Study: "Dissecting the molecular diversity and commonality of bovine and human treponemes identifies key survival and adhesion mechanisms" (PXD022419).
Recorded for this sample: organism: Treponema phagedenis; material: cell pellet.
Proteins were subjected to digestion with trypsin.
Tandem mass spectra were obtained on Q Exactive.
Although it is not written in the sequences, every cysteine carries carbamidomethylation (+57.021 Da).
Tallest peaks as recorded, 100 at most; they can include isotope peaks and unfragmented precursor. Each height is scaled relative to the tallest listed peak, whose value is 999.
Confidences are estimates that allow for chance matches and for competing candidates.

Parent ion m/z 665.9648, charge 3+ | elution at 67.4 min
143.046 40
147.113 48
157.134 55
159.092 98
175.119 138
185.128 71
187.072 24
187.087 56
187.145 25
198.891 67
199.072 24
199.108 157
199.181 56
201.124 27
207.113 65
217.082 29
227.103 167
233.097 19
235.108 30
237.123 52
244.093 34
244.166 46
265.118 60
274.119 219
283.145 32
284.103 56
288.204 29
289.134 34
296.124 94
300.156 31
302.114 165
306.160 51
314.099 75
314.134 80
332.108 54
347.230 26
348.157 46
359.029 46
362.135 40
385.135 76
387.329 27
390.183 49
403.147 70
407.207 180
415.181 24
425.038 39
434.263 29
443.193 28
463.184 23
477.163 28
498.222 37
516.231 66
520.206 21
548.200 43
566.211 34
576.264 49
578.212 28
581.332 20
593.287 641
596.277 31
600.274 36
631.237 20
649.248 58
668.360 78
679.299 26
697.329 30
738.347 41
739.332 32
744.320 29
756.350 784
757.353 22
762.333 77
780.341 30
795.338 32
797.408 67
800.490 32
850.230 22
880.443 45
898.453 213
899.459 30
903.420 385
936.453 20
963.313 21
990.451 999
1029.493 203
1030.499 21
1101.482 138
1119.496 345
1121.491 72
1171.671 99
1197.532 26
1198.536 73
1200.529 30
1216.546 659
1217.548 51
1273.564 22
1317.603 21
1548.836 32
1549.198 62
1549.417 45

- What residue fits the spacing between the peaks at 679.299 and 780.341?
  Spacing 101.042 -> threonine (T), residue mass 101.048.

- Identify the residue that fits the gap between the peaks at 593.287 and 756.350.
  The match is tyrosine (Y): gap 163.063, residue mass 163.063.

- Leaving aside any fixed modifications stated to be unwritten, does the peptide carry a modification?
  No, none.

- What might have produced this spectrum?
  - IADDTYTPESFYWTMR - 99%

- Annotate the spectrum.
  157.134 [a2], 159.092 [Imm-W], 175.119 [y1], 185.128 [b2], 187.072 [internal AD], 199.072 [internal DT-H2O], 199.108 [internal TP], 207.113 [internal SF-CO], 217.082 [internal DT], 227.103 [internal PE], 233.097 [internal TM], 235.108 [internal SF], 237.123 [internal TY-CO], 265.118 [internal TY], 289.134 [y2-NH3], 296.124 [internal PES-H2O], 300.156 [b3], 306.160 [y2], 314.099 [internal DDT-H2O], 314.134 [internal PES], 332.108 [internal DDT], 390.183 [y3-NH3], 403.147 [internal ADDT], 407.207 [y3], 415.181 [b4], 498.222 [b5-H2O], 516.231 [b5], 576.264 [y4-NH3], 593.287 [y4], 679.299 [b6], 756.350 [y5], 757.353 [y5 M+1], 762.333 [b7-H2O], 780.341 [b7], 903.420 [y6], 990.451 [y7], 1101.482 [y8-H2O], 1119.496 [y8], 1198.536 [y9-H2O], 1216.546 [y9], 1217.548 [y9 M+1], 1317.603 [y10]

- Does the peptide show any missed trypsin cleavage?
  It has none.

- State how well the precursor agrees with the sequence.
  Calculated m/z: 665.9646; error: +0.3 ppm.

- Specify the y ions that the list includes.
  y1, y2, y3, y4, y5, y6, y7, y8, y9 and y10.

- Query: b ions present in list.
  b2, b3, b4, b5, b6 and b7.